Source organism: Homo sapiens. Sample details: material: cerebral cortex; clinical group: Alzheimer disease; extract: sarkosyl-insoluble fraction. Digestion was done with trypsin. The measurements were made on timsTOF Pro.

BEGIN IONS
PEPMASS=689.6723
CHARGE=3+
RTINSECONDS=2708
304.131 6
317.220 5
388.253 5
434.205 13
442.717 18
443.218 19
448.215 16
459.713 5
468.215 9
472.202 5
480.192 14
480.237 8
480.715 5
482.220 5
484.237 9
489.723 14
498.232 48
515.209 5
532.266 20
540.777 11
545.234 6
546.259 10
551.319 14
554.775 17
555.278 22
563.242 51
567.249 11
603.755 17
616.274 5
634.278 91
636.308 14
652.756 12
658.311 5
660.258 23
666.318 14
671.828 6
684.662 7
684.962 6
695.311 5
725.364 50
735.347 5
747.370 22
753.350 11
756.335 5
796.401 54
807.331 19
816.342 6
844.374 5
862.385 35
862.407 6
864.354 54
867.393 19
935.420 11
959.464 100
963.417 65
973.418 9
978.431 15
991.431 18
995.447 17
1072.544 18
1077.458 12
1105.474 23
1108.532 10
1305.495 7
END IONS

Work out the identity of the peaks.
y3 +IGK 317.220, y4 +A 388.253, y5 +Y 551.319, y6 +C[Propionamide] 725.364, y7 +A 796.401, y8 +Y 959.464, y8^2 480.237, y9 +L 1072.544, b5 567.249, b6 +V 666.318, b7 +S 753.350, b8 +N 867.393, b8^2 434.205, b9 +Q 995.447, b9^2 498.232, b10 +L 1108.532, b10^2 554.775, b11^2 +Y 636.308, b12^2 +A 671.828, b7-18 735.347, b9-17 978.431, b9-17^2 489.723, b10-17^2 546.259, int. AC[Propionamide]YA 480.192, b10^2 M+1 555.278

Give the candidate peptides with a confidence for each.
KDHADVSNQLYAC[Propionamide]YAIGK
Certainty: high
Probable second peptide in the scan: GDRSEDFGVNEDLADSDAR, charge 3, m/z 689.97; its peaks: y4 448.215, b5 545.234, y5 563.242, y6 634.278, b6 660.258, b7 807.331, y8 862.385, b9 963.417, y9 991.431, b10 1077.458, y10 1105.474